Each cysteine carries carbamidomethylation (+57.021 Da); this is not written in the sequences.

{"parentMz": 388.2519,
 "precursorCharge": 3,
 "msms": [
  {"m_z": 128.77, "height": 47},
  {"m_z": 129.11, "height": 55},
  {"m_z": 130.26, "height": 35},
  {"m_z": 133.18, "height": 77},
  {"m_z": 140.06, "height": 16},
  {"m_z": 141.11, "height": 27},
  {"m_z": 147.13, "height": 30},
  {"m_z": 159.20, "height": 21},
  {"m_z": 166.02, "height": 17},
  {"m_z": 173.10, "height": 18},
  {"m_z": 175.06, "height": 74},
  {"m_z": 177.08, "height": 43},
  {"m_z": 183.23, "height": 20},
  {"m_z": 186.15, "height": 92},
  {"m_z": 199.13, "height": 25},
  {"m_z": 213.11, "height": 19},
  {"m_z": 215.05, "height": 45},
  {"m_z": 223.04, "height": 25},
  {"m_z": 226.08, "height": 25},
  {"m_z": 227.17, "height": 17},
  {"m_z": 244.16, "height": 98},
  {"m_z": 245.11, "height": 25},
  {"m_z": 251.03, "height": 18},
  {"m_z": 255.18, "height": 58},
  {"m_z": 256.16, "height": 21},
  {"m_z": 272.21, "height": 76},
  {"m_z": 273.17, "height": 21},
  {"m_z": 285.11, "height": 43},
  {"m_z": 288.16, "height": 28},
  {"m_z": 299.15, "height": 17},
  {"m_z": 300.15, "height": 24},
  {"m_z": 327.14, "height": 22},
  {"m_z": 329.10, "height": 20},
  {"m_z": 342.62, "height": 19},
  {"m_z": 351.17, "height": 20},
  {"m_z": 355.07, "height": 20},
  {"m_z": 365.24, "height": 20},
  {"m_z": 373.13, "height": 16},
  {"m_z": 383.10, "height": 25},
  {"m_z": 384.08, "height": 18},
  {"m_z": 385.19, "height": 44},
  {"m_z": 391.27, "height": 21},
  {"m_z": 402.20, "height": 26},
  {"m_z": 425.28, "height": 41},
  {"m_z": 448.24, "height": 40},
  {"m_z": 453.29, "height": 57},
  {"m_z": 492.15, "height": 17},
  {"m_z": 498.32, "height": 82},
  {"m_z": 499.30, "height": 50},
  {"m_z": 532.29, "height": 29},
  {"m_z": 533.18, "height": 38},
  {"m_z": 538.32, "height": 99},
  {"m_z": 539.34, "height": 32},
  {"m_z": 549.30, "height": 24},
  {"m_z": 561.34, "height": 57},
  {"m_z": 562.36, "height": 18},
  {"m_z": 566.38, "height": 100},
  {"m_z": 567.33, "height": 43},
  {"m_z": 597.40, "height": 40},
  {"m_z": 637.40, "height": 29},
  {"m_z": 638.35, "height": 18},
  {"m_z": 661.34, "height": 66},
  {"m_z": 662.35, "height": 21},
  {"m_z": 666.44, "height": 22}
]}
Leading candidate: QRPALVILPR (very high, 99%)
Elemental formula: C53H95N17O12
Calculated monoisotopic mass: 1161.7346 Da
Precursor error: -0.6 ppm
Share of listed intensity explained: 25%
Bond coverage: 8 of 9
From protein: Glycolate oxidase, subunit GlcD (Tery_4091, Q10XC5)
Neutral mass: 1161.734 Da
Stretches of unproven order: Q1-R2
Marked peaks: y1 = 175.06 | y2 = 272.21 | b2 = 285.11 | y5^2 = 299.15 | y3 = 385.19 | y7^2 = 391.27 | b4 = 453.29 | y4 = 498.32 | b5 = 566.38 | b5 13C = 567.33 | y5 = 597.40

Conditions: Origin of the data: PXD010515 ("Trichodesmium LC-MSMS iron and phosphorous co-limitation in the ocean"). Taxon: Trichodesmium erythraeum IMS101. Conditions of this sample: strain: IMS101. Cleavage enzyme: trypsin. Data were collected on Orbitrap Fusion. Fragments were measured at unit resolution, so match them within 0.5 m/z.